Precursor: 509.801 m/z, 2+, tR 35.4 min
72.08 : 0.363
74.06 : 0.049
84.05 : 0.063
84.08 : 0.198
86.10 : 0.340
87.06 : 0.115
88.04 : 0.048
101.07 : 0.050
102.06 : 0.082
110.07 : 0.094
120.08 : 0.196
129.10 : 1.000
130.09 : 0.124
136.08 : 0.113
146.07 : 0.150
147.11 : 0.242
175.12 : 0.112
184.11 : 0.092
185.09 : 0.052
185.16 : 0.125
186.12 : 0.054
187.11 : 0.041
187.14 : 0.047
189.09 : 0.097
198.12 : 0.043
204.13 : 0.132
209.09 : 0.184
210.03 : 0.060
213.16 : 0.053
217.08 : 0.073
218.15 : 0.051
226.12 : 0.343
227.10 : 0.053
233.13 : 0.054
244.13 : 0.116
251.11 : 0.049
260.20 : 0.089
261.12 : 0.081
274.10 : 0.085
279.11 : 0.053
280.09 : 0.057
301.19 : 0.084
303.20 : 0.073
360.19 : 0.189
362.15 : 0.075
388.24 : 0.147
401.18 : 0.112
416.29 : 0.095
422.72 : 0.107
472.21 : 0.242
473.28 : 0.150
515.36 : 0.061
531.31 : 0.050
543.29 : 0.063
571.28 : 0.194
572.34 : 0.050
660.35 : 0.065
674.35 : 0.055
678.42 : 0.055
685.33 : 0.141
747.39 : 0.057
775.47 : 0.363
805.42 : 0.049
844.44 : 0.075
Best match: DKPYVLVGK (confident)
Modified residues: none
Molecular formula: C48H79N11O13
Theoretical neutral mass: 1017.5859 Da
Precursor neutral mass: 1017.587 Da
Residues the ladder does not order: D1-K2
Fragment matches:
147.11,y1
204.13,y2
303.20,y3
416.29,y4
515.36,y5
678.42,y6
775.47,y7
388.24,y7^2
244.13,b2
129.10,y1-H2O
130.09,y1-NH3
186.12,y2-H2O
187.11,y2-NH3
226.12,b2-H2O
227.10,b2-NH3
88.04,a1
360.19,internal-PYV
473.28,internal-PYVL
572.34,internal-PYVLV
72.08,imm V
84.08,imm K-NH3
86.10,imm L/I
136.08,imm Y

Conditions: Proteins were cut into peptides with trypsin. Peptides were fragmented with HCD and the spectra were recorded on Q Exactive HF-X.